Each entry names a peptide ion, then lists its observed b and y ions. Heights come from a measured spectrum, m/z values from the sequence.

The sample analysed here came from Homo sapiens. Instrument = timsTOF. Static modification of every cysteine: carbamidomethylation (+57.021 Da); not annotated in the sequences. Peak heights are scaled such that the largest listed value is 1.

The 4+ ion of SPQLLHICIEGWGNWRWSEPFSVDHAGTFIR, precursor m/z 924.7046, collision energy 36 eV
624.824 0.812 b11^2
625.320 1.000 y11^2
676.378 0.940 b6
1062.576 0.713 b9
1224.089 0.852 b20^2
1224.585 0.614 y20^2
1248.641 0.456 b11
1249.632 0.584 y11
1317.617 0.624 y22^2
1390.674 0.446 b23^2
1475.728 0.426 y13

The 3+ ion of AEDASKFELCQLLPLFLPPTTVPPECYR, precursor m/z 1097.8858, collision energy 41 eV
387.151 0.681 b4
411.184 0.594 y6^2
496.240 0.350 b9^2
498.213 0.344 y3
640.285 0.413 b11^2
658.819 1.000 y11^2
696.827 0.231 b12^2
715.361 0.394 y12^2
724.308 0.594 y5
749.346 0.369 b7
753.369 0.731 b13^2
801.895 0.775 b14^2
821.361 0.231 y6
858.437 0.587 b15^2
878.389 0.469 b8
893.963 0.550 y15^2
931.971 0.400 b16^2
950.505 0.494 y16^2
988.514 0.444 b17^2
991.473 0.288 b9
1021.477 0.319 y8
1219.578 0.331 y10
1316.630 0.056 y11

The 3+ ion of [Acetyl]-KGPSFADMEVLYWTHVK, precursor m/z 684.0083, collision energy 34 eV
383.240 0.731 y3
484.288 0.396 y4
503.221 0.754 b9^2
552.755 0.075 b10^2
670.367 0.896 y5
745.352 0.067 b7
833.430 0.507 y6
834.392 0.522 b14^2
876.392 1.000 b8
946.515 0.403 y7
1005.435 0.194 b9
1045.583 0.328 y8
1174.625 0.187 y9

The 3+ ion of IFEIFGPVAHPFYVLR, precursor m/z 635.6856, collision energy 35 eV
261.160 0.323 b2
288.203 0.316 y2
390.202 1.000 b3
466.261 0.226 y7^2
501.780 0.330 y8^2
503.286 0.319 b4
550.335 0.167 y4
556.300 0.212 b10^2
599.840 0.319 y10^2
628.351 0.528 y11^2
678.361 0.181 b12^2
697.403 0.066 y5
701.885 0.573 y12^2
758.427 0.222 y13^2
794.456 0.444 y6
822.948 0.222 y14^2
896.483 0.087 y15^2
931.515 0.319 y7
1002.552 0.149 y8
1101.620 0.156 y9
1198.673 0.201 y10
1255.695 0.083 y11